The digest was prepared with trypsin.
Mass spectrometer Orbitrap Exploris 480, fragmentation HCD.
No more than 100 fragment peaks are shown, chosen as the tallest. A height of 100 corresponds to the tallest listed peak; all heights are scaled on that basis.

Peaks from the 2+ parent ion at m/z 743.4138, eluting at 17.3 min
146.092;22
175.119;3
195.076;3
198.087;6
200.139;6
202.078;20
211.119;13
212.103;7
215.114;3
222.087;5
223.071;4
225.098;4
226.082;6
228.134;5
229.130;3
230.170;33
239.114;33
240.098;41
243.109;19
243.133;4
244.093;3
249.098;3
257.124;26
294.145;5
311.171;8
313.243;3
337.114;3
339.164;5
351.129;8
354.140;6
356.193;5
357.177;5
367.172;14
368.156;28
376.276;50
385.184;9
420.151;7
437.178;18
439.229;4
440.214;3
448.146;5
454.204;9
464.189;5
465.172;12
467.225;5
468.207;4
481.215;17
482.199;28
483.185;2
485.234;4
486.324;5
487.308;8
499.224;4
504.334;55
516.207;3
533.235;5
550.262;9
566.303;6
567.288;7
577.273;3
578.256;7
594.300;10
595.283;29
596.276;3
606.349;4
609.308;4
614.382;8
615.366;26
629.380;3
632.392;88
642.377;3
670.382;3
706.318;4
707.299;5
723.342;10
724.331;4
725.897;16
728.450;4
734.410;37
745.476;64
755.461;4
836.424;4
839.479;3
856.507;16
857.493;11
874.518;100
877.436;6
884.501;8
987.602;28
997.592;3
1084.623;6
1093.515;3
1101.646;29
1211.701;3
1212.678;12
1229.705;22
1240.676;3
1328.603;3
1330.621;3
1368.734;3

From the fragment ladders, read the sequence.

In neutral form, the 2+ precursor at m/z 743.4138 has a mass of 1484.813 Da.

For the y series, read from the C-terminus and start from water plus a proton (19.018):
y1 376.276: +357.258 = K(+229.16)
y2 504.334: +128.058 = Q
y3 632.392: +128.058 = Q
y4 745.476: +113.084 = L/I
y5 874.518: +129.042 = E
y6 987.602: +113.084 = L/I
y7 1101.646: +114.044 = N
y8 1229.705: +128.059 = Q
From the end of the y ladder to the whole peptide (MH+): 256.12 = a gap consistent with Q + Q

b ladder from the N-terminus, baseline proton = 1.007:
b2 257.124: +256.117 = a gap consistent with Q + Q
b3 385.184: +128.060 = Q
b4 499.224: +114.040 = N

That gives {256.117}QNLELQQK[TMT6plex]; these steps do not settle the rest. Leu and Ile weigh the same, so both are written L.

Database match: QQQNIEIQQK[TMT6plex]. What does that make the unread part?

Gap 256.117 -> QQ (256.117)
The whole peptide comes to 1484.815 Da, against 1484.813 measured.

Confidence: high, 99%
Peak annotations: internal NI-CO (200.139) | internal QN-CO (215.114) | internal NI (228.134) | a2 (229.130) | cleaved tag (230.170) | b2-H2O (239.114) | b2-NH3 (240.098) | internal QN (243.109) | internal IE (243.133) | b2 (257.124) | internal NIE-H2O (339.164) | internal QNI (356.193) | internal NIE (357.177) | b3-H2O (367.172) | b3-NH3 (368.156) | y1 (376.276) | b3 (385.184) | b4-H2O (481.215) | b4-NH3 (482.199) | internal QNIE (485.234) | y2-H2O (486.324) | y2-NH3 (487.308) | b4 (499.224) | y2 (504.334) | b5-H2O (594.300) | b5-NH3 (595.283) | y8-H2O^2 (606.349) | y3-H2O (614.382) | y3 (632.392) | y9-H2O^2 (670.382) | b6-H2O (723.342) | b6-NH3 (724.331) | y4-NH3 (728.450) | parent-H2O^2 (734.410) | y4 (745.476) | b7-H2O (836.424) | y5-H2O (856.507) | y5-NH3 (857.493) | y5 (874.518) | y6 (987.602) | y7-NH3 (1084.623) | y7 (1101.646) | y8-H2O (1211.701) | y8-NH3 (1212.678) | y8 (1229.705)